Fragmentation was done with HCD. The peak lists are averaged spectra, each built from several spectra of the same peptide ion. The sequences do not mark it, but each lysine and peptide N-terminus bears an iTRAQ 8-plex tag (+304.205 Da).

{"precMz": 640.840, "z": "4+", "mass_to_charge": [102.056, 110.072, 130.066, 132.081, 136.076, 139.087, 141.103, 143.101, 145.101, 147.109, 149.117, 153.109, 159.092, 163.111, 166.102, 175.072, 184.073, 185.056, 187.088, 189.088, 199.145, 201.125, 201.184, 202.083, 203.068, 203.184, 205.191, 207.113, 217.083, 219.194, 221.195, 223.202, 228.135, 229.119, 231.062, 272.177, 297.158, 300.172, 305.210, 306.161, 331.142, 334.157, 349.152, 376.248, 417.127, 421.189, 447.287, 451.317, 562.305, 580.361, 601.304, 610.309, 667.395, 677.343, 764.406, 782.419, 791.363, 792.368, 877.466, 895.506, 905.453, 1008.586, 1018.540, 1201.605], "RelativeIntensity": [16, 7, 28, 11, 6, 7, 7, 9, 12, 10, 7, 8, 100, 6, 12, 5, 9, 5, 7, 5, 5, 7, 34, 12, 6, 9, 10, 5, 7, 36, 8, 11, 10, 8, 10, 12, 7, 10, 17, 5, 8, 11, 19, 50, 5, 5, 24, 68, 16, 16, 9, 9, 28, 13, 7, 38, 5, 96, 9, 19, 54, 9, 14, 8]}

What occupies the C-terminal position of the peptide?
Lysine, written K.

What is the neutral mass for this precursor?
Applying (m/z − 1.00728) × 4 yields 2559.331 Da.

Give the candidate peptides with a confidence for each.
AAN[+0.9840]DDLLNSFWLLDSEK (confidence 0.99)

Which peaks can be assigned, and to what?
imm E = 102.056; imm W = 159.092; DS-CO internal = 175.072; NS-H2O internal = 184.073; DS-H2O internal = 185.056; SE-CO internal = 189.088; DL-CO internal = 201.125; NS internal = 202.083; DS internal = 203.068; SE internal = 217.083; LN internal = 228.135; DL internal = 229.119; N[+0.9840]D internal = 231.062; WL-CO internal = 272.177; WL internal = 300.172; intact tag = 305.210; FW-CO internal = 306.161; NSF-H2O internal = 331.142; FW internal = 334.157; NSF internal = 349.152; b1 = 376.248; AN[+0.9840]DD internal = 417.127; SFW internal = 421.189; b2 = 447.287; y1 = 451.317; b3 = 562.305; y2 = 580.361; y3 = 667.395; b4 = 677.343; y4-H2O = 764.406; y4 = 782.419; b5 = 792.368; a6 = 877.466; y5 = 895.506; b6 = 905.453; y6 = 1008.586; b7 = 1018.540; b9-H2O = 1201.605

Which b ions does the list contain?
b1, b2, b3, b4, b5, b6 and b7.